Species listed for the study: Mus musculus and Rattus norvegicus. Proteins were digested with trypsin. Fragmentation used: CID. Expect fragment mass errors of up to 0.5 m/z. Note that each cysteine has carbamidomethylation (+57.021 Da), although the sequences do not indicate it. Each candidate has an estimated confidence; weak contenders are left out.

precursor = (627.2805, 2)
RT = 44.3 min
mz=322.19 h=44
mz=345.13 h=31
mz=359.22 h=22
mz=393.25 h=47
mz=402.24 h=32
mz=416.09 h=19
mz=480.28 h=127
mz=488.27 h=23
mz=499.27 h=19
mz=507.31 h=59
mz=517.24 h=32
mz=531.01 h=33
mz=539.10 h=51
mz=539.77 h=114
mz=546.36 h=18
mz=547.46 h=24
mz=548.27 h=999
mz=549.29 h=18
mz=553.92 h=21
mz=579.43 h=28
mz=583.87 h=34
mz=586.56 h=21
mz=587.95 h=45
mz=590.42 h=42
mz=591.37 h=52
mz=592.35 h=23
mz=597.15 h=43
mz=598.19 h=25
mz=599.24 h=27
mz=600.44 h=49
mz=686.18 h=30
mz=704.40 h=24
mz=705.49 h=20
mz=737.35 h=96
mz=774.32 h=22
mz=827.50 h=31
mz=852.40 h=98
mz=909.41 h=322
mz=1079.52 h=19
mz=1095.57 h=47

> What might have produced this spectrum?
SAWGDEQSAFR
Est. probability: 99%

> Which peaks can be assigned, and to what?
y2 (322.19); y3 (393.25); y4 (480.28); y6 (737.35); y7 (852.40); y8 (909.41); y9 (1095.57); y9++ (548.27); y10++ (583.87); b3 (345.13); b4 (402.24); b5 (517.24); b7 (774.32); b10 (1079.52); y5-H2O (590.42); y5-NH3 (591.37); b5-H2O (499.27); y5-NH3 M+1 (592.35)

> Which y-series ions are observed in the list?
y2, y3, y4, y6, y7, y8, y9 and y10.

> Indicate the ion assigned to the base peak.
The ion observed at m/z 548.27 is y9++. It represents the last 9 residues (WGDEQSAFR), charge 2+.

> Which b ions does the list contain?
b3, b4, b5, b7 and b10.